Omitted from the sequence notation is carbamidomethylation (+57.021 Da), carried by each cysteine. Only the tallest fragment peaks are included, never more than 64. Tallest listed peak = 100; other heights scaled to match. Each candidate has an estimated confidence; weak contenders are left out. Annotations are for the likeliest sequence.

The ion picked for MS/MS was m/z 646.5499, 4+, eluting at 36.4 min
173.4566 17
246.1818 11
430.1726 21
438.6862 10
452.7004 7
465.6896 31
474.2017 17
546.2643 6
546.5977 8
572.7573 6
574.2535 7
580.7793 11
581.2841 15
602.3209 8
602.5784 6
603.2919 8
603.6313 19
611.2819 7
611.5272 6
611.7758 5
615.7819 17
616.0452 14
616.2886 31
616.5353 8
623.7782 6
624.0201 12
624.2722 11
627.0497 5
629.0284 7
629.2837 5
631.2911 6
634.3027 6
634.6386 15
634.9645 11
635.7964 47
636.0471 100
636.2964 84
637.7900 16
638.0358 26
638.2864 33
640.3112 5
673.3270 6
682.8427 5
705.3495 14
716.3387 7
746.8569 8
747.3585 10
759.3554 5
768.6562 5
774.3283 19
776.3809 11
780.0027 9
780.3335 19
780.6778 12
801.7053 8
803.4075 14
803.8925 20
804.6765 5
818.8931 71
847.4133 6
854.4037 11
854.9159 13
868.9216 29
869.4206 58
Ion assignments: no assignments
Interpretation: unidentified
Precursor neutral mass: 2582.170 Da

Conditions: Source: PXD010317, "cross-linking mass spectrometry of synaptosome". Species: Mus musculus. Recorded for this sample: run type: fraction series; strain: C57BL/6; material: cerebellum; extract: synaptosome fraction; treatment: DSSO cross-linking; fraction: SCX fraction 17. The digesting enzyme was trypsin. MS/MS on LTQ Orbitrap Elite, fragmentation by CID.